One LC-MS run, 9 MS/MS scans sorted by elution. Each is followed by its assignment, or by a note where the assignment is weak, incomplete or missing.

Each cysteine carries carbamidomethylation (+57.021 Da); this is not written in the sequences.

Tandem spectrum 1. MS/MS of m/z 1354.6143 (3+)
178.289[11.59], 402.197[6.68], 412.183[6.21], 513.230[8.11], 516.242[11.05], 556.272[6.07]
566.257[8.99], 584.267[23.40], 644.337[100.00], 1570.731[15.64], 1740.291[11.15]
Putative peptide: TPEGQAPEEIIM[Oxidation]DQHEEIEAVEPEASAEQVDPRDEK - weak
Marked peaks: int(PEGQ) 412.183; b_5 513.230; a_6 556.272; b_6-18 566.257; b_6 584.267; y_5 644.337; y_14 1570.731

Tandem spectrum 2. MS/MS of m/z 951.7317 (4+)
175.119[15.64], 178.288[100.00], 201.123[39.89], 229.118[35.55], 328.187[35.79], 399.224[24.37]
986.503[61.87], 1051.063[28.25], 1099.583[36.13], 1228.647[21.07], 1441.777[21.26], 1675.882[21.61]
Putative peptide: DIVAIGCHGQTVWHEPTGVAPHTLQIGDNNQIVAR - strong
Marked peaks: y_1 175.119; a_2 201.123; b_2 229.118; b_3 328.187; b_4 399.224; y_9 986.503; y_20^2 1051.063; y_10 1099.583; y_13 1441.777; y_15 1675.882

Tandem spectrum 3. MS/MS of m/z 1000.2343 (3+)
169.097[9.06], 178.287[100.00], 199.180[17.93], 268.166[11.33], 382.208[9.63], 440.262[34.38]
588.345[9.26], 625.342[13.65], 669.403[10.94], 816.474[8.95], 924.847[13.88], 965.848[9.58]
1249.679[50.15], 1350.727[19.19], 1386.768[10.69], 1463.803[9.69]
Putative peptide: ILPAVDKGDALTLVELTPAQHFTKPPAR - weak; ILPAVNKGDALTLVELTPAQHFTKPPAR isolated at M+1 - very weak
Marked peaks (first sequence): int(PA) 169.097; a_2 199.180; int(PAV) 268.166; y_4 440.262; y_11^2 625.342; y_6 669.403; y_7 816.474; y_11 1249.679; y_12 1350.727; y_13 1463.803

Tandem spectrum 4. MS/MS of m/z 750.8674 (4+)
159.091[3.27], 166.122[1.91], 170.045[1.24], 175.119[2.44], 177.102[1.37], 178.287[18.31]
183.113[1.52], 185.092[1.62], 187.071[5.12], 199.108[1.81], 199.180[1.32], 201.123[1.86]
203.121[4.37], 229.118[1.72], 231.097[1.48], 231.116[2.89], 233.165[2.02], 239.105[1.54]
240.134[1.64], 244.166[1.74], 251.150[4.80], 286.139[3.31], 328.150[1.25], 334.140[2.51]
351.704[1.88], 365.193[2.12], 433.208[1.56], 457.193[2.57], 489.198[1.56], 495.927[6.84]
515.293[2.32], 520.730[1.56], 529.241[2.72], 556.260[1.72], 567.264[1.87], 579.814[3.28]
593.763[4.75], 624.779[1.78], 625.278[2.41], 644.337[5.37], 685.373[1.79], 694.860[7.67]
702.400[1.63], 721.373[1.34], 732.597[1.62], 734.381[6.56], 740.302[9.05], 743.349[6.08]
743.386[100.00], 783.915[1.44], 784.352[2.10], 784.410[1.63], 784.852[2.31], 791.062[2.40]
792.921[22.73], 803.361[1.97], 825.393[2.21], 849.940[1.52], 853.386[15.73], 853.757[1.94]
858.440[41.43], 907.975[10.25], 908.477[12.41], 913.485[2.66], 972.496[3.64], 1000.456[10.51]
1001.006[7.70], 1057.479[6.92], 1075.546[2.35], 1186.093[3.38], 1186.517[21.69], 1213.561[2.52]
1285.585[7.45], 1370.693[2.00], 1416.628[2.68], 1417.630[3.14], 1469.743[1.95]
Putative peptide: LHNMEDLFGEVMVP[Oxidation]TEEVVEIRGGQR - strong
Marked peaks: y_1 175.119; int(GE) 187.071; int(DL-28) 201.123; int(VM-28) 203.121; int(DL) 229.118; int(TE) 231.097; int(VM) 231.116; b_2 251.150; int(GEV) 286.139; int(FGE) 334.140; b_3 365.193; int(DLFG) 433.208; int(MEDL) 489.198; y_13^3 495.927; b_9-17^2 520.730; b_9^2 529.241; b_10^2 593.763; b_5 625.278; y_13-18^2 734.381; b_6 740.302; y_13^2 743.386; y_14-18^2 783.915; y_14-17^2 784.410; y_14^2 792.921; a_7 825.393; b_7 853.386; y_15^2 858.440; y_16^2 907.975; y_16^2+i 908.477; y_17^2 972.496; b_8 1000.456; y_18^2 1001.006; b_9 1057.479; b_10 1186.517; b_11 1285.585; b_12 1416.628; b_12+i 1417.630

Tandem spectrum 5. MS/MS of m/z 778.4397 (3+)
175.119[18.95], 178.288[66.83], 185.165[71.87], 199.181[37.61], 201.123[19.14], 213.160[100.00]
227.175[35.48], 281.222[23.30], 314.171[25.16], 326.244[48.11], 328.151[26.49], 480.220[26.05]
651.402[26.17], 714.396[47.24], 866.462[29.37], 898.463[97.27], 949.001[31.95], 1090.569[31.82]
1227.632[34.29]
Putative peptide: VLIIVPETLQHQWLVEM[Oxidation]LR - strong
Marked peaks: y_1 175.119; a_2 185.165; int(LI-28) 199.181; b_2 213.160; int(LI) 227.175; b_3 326.244; int(PET) 328.151; y_14-64^2 866.462; y_14^2 898.463; y_8 1090.569; y_9 1227.632

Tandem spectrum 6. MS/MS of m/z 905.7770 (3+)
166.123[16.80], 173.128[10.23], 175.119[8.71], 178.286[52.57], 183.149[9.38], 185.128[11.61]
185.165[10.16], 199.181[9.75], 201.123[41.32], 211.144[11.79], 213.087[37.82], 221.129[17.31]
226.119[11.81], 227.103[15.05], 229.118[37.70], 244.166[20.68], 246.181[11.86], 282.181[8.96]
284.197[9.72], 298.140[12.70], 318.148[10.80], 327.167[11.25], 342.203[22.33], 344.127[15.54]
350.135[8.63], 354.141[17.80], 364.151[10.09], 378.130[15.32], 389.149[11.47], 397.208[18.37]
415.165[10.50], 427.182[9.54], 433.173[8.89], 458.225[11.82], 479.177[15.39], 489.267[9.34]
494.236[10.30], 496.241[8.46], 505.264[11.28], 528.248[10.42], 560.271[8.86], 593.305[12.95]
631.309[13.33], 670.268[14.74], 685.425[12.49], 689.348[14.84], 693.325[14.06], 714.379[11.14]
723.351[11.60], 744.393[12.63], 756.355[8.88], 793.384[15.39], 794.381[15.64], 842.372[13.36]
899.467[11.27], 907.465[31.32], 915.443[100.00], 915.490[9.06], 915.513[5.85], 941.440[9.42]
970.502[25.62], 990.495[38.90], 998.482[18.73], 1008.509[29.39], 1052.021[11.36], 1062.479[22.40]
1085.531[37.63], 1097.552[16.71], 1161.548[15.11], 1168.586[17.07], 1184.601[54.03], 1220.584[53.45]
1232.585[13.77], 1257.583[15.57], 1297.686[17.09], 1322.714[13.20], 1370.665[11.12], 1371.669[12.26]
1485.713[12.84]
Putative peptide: DLLCDPQTSGGLLLAVM[Oxidation]PEAENEVK - very strong
Marked peaks: a_2 201.123; b_2 229.118; y_2 246.181; int(GLL) 284.197; int(PEA) 298.140; int(AVM[Oxidation]) 318.148; int(PQT) 327.167; b_3 342.203; int(LCD) 389.149; int(PEAE) 427.182; y_8^2 458.225; y_4 489.267; int(PEAENE) 670.268; y_6 689.348; b_7 842.372; y_8 915.443; y_9-64 998.482; y_9 1062.479; y_10-64 1097.552; y_10 1161.548; y_11-64 1168.586; y_11 1232.585; b_12 1257.583; b_13 1370.665; b_13+i 1371.669

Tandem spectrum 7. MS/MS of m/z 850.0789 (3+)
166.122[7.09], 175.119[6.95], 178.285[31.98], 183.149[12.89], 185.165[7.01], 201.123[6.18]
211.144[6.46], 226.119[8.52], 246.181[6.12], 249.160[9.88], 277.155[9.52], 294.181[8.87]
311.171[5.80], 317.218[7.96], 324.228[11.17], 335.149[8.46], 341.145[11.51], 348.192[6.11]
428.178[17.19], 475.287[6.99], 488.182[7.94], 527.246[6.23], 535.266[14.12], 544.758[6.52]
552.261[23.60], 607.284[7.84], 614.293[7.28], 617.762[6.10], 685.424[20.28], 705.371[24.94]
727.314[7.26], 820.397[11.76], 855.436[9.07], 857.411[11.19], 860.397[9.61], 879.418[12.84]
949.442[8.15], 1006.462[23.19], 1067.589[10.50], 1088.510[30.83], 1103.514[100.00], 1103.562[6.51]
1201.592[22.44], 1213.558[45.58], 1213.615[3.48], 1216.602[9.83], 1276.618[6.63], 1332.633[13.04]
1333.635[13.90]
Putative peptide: ESFHLM[Oxidation]VLDLMLPGEDGLSICR - very strong
Marked peaks: y_1 175.119; int(LP-28) 183.149; int(LS) 201.123; int(LP) 211.144; y_2 335.149; y_4 535.266; b_9^2 544.758; y_10^2 552.261; b_5 614.293; y_6 705.371; y_7 820.397; b_7 860.397; y_8 949.442; y_9 1006.462; b_9 1088.510; y_10 1103.514; b_10 1201.592; y_11 1216.602; b_11 1332.633; b_11+i 1333.635

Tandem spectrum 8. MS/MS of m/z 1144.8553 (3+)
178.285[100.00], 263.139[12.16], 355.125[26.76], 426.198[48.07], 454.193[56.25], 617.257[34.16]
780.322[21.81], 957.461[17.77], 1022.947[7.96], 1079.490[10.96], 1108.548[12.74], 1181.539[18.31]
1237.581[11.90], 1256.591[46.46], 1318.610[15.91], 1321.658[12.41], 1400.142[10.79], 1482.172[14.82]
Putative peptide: QENVYYYITTLNENYHMPAMPEGAEEGIR - weak
Marked peaks: int(VY) 263.139; b_3-17 355.125; b_4-17 454.193; b_5-17 617.257; b_6-17 780.322; y_9 957.461; y_18^2 1022.947; y_19^2 1079.490; y_12 1256.591; y_23^2 1318.610; y_24^2 1400.142

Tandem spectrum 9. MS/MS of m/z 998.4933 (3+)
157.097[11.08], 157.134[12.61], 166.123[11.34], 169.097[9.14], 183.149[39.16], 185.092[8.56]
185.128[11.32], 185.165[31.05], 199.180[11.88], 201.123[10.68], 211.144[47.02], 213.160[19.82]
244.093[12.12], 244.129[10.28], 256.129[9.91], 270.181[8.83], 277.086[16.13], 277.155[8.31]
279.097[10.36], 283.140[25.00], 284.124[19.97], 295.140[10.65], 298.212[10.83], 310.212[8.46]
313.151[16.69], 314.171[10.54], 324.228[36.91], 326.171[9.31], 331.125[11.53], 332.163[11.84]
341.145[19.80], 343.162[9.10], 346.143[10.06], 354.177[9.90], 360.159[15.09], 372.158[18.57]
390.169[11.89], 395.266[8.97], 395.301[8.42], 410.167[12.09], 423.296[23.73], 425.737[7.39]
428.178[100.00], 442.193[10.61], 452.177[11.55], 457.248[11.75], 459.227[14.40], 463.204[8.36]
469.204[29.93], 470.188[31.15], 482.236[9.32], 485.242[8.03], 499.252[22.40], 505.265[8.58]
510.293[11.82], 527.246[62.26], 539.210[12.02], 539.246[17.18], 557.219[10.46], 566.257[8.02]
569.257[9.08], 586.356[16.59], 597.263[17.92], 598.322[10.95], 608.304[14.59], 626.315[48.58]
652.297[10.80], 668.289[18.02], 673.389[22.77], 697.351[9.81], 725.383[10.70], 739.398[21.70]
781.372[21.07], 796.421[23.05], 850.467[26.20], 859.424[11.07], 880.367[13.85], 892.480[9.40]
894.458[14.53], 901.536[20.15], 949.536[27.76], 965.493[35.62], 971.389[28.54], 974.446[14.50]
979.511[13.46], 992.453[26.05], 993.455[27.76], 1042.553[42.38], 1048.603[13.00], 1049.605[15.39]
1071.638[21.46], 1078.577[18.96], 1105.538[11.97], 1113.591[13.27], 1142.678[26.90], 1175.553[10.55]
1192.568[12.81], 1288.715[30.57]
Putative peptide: LVMDLYPANAQDMQDPLLALLEDYNK - strong
Marked peaks: a_2 185.165; b_2 213.160; y_2-17 244.129; b_4 459.227; y_4 539.246; y_5 668.289; y_6 781.372; y_7 894.458; y_8 965.493; y_9 1078.577; y_11 1288.715

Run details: Species of origin: Escherichia coli. Sample conditions: run type: fraction series; strain: K12; material: affinity pull-down eluate from cell lysate; genotype: SPA-tagged nusG; treatment: anti-FLAG pull-down, bait NusG; extract: sulfo-SDA crosslinked tryptic peptides, peptide size exclusion fraction; fraction: SEC fraction 06. The proteins were cleaved with trypsin. MS/MS acquired on Orbitrap Fusion Lumos.